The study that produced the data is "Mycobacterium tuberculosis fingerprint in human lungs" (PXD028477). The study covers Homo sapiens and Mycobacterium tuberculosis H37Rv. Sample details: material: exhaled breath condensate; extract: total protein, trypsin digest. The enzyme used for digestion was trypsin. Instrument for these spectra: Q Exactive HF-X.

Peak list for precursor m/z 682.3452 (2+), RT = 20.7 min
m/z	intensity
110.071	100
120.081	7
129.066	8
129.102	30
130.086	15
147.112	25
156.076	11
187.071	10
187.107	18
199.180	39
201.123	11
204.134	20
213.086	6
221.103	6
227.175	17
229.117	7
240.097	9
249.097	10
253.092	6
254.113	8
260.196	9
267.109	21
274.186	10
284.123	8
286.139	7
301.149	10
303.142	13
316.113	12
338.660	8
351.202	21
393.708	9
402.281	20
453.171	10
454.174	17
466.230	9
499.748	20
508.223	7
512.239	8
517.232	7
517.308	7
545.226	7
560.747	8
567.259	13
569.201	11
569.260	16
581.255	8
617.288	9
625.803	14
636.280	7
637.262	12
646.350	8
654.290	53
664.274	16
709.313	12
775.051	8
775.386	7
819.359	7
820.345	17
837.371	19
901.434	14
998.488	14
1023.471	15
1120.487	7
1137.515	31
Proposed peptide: ILNK[Carboxymethyl]QQDDFGK
Match confidence: 0.75
Assigned peaks:
- y1 +K, 147.11
- y2 +G, 204.13
- y3 +F, 351.20
- y4 +D, 466.23
- y5 +D, 581.26
- y6 +Q, 709.31
- y7 +Q, 837.37
- y8 +K[Carboxymethyl], 1023.47
- y8²⁺, 512.24
- y9 +N, 1137.52
- y9²⁺, 569.26
- y10²⁺ +L, 625.80
- b2 +IL, 227.18
- y1-H2O, 129.10
- y1-NH3, 130.09
- y2-NH3, 187.11
- y7-H2O, 819.36
- y7-NH3, 820.35
- y9-NH3, 1120.49
- y9-NH3²⁺, 560.75
- y10-NH3²⁺, 617.29
- a2, 199.18
- immonium F, 120.08